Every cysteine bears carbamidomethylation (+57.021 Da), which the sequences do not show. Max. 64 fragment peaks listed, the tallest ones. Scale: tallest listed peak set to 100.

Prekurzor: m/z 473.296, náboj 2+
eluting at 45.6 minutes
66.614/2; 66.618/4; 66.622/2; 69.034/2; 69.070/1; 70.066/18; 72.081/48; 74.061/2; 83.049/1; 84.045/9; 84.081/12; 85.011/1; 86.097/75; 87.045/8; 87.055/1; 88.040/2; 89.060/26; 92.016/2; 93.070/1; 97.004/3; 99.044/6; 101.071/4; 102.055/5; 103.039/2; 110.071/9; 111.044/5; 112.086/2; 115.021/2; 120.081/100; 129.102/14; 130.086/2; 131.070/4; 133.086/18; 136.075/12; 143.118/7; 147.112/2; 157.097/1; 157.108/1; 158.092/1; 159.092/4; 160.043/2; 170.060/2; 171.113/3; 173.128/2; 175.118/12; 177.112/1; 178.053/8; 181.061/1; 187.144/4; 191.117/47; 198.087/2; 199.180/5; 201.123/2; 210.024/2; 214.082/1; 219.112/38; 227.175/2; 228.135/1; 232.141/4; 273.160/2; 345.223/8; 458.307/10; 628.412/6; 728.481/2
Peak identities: {"72.081": "immonium V", "86.097": "immonium L/I", "112.086": "immonium R-17", "120.081": "immonium F", "129.102": "int VG-28", "143.118": "int AV-28", "157.097": "int VG", "157.108": "y1-18", "158.092": "y1-17", "171.113": "int AV", "175.118": "y1", "191.117": "a2", "199.180": "int II-28", "219.112": "b2", "227.175": "int II", "228.135": "int AVG", "232.141": "y2", "345.223": "y3", "458.307": "y4", "628.412": "y6"}
Proposed sequence: FAVGIIIGR (almost certain, 99%)
Monoisotopic mass: 944.5807 Da; Share of listed intensity explained: 66%; Bonds covered: 6 of 8; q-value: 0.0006; Observed mass: 944.577 Da

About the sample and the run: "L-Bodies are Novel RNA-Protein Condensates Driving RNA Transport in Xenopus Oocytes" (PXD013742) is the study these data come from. The sample was sourced from Xenopus laevis. The study isolates L-bodies, RNA-protein condensates involved in RNA localization in Xenopus oocytes, and characterizes their proteome. Cross-linked stage II oocyte lysate was separated by size-exclusion chromatography, and void-volume fraction pools were immunoprecipitated with antibodies against an hnRNP protein or Staufen, or with control IgG, for LC-MS/MS. Sample details: material: oocyte lysate, cross-linked, size-exclusion void-volume fractions; time: stage II oocyte. enzyme=trypsin. Spectra from Q Exactive.